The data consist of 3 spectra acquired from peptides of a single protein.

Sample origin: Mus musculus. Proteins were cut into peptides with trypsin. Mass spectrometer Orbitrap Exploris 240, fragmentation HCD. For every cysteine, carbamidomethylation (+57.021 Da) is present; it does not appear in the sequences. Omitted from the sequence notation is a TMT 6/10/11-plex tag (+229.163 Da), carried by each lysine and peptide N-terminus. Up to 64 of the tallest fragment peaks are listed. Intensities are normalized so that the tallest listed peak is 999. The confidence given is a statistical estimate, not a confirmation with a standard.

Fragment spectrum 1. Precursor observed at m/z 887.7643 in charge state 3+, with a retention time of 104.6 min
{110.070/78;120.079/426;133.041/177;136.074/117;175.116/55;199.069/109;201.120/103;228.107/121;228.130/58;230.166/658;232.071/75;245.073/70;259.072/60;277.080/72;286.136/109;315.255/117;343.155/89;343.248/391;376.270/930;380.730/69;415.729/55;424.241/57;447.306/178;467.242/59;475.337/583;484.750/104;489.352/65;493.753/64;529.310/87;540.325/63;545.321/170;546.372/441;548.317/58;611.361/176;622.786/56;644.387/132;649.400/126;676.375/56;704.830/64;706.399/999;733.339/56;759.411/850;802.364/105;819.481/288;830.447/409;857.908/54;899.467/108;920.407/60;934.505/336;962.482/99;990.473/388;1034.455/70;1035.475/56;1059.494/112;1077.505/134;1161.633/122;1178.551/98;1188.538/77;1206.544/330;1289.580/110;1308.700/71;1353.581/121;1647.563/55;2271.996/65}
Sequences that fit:
1. LWVDSCSEM[Oxidation]FGGLDICAVK (prob. 99%)
Assigned peaks: 706.40: y4; 376.27: y1; 230.17: whole tag; 475.34: y2; 546.37: y3; 120.08: immonium F; 830.45: b5; 343.25: b1; 990.47: b6; 934.51: y6; 1206.54: b8; 819.48: y5; 133.04: immonium C(cam); 1077.51: b7; 1161.63: y9; 1353.58: b9; 315.26: a1; 1059.49: b7-H2O; 1289.58: b9-CH4SO; 286.14: int GLD; 962.48: a6; 1178.55: a8; 343.16: int GGLD; 1188.54: b8-H2O; 232.07: int CA; 277.08: int EM[Oxidation]; 1308.70: y10; 259.07: int EM[Oxidation]-H2O; 228.13: int GGL

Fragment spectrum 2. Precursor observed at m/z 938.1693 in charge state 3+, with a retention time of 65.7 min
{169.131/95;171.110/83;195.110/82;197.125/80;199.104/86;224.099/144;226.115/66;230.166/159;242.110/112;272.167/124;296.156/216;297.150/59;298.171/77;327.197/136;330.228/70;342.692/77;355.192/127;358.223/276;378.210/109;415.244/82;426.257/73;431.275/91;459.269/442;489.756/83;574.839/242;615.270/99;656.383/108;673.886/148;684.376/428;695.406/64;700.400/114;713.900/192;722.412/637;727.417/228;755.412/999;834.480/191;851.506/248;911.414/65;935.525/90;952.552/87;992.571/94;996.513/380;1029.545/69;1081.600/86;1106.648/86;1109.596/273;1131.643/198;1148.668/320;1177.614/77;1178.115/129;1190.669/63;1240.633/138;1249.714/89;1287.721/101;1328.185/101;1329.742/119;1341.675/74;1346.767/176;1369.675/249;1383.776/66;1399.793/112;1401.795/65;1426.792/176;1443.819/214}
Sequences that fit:
1. QTPQAPSGLMEPPTPVTPVVQRPR (prob. 99%)
Assigned peaks: 755.41: b5; 722.41: y13++; 459.27: b2; 684.38: b4; 996.51: b8; 1148.67: y10; 358.22: b1; 1109.60: b9; 1369.68: b11; 851.51: y7; 574.84: y10++; 727.42: a5; 296.16: int PPT; 1443.82: y13; 1131.64: y10-NH3; 713.90: y13-NH3++; 834.48: y7-NH3; 1346.77: y12; 1426.79: y13-NH3; 230.17: whole tag; 673.89: y12++; 224.10: int PSG-H2O; 1240.63: b10; 327.20: int VVQ; 1178.12: y22++ isotope; 355.19: int PSGL; 272.17: y2; 1329.74: y12-NH3; 242.11: int PSG; 656.38: a4; 615.27: int PSGLME; 169.13: int PV-CO; 431.28: a2; 935.53: y8-NH3; 1249.71: y11; 952.55: y8; 1081.60: a9; 199.10: int TP; 171.11: int GL; 195.11: int PP; 197.13: int PV; 298.17: int TPV; 1177.61: y22++; 1341.68: a11; 426.26: y7++; 330.23: a1; 1029.55: y19++; 226.12: int PQ; 297.15: int PQA

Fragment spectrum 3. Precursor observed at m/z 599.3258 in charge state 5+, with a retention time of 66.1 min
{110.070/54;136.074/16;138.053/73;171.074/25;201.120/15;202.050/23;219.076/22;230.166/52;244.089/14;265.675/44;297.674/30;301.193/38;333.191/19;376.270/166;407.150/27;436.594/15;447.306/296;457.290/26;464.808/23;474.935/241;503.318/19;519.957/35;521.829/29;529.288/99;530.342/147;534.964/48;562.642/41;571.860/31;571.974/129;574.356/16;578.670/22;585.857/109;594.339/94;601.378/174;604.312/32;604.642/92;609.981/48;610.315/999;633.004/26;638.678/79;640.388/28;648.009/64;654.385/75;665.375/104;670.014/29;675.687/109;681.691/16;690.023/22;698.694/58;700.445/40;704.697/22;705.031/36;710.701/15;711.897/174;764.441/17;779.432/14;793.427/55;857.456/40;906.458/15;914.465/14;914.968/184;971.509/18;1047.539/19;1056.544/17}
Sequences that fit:
1. IKVENQHDYQDITSVVAM[Oxidation]AK (prob. 99%)
Assigned peaks: 610.32: b11+++; 447.31: y2; 474.94: b8+++; 914.97: b11++; 601.38: y4-CH4SO; 711.90: b8++; 376.27: y1; 530.34: y3-CH4SO; 571.97: b10+++; 585.86: b6++; 665.38: y4; 529.29: b9+++; 594.34: y3; 654.39: b7++; 648.01: b12+++; 793.43: b9++; 110.07: immonium H; 230.17: whole tag; 265.68: y3-CH4SO++; 857.46: b10++; 700.45: y5-CH4SO; 301.19: y4-CH4SO++; 297.67: y3++; 521.83: b5++; 407.15: int DYQ; 464.81: b4++; 219.08: int AM[Oxidation]; 333.19: y4++; 971.51: b12++; 1056.54: b14-H2O++; 764.44: y5; 681.69: b13+++; 136.07: immonium Y; 710.70: b14+++; 436.59: b7+++; 906.46: b11-NH3++; 244.09: int EN

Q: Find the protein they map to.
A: Synapsin-3 (Syn3, Q8JZP2).

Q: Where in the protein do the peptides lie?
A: QTPQAPSGLMEPPTPVTPVVQRPR (69-92), IKVENQHDYQDITSVVAMAK (258-277), LWVDSCSEMFGGLDICAVK (333-351).

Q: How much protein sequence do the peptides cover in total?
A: 63 of the 579 residues, or 11%.